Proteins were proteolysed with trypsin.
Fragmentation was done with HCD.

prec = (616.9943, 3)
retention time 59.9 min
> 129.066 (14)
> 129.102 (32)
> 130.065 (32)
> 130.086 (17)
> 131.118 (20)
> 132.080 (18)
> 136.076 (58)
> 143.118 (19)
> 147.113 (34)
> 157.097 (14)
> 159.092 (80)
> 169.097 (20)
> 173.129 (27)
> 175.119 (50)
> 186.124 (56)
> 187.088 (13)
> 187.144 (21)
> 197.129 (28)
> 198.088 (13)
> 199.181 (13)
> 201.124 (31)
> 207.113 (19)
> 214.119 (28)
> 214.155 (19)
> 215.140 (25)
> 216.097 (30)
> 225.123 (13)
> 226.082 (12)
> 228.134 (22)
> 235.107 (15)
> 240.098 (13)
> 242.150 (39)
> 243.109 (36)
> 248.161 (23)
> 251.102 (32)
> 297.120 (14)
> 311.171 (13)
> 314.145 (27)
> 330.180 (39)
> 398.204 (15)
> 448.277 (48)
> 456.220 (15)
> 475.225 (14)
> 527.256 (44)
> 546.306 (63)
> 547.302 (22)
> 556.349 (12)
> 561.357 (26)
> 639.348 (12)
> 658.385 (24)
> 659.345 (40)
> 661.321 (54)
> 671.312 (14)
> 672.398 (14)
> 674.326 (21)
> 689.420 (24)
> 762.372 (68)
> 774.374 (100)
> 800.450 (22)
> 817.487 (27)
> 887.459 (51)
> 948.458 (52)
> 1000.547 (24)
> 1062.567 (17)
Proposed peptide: NVNQAFLNMQQLSLTK
Certainty: near certain, 99%
Modified residues: none
Monoisotopic mass: 1847.9564 Da
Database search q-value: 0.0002
Observed mass: 1847.961 Da
Residues whose order the peaks leave open: N1-V2, N3-Q4, N8-Q10, S13-L14
Interpreted peaks: y1 147.113, y2 248.161, y4 448.277, y5 561.357, y6 689.420, y9 1062.567, b2 214.119, b4 456.220, b5 527.256, b6 674.326, y1-H2O 129.102, y1-NH3 130.086, y6-NH3 672.398, y7-NH3 800.450, a2 186.124, int(NQA) 314.145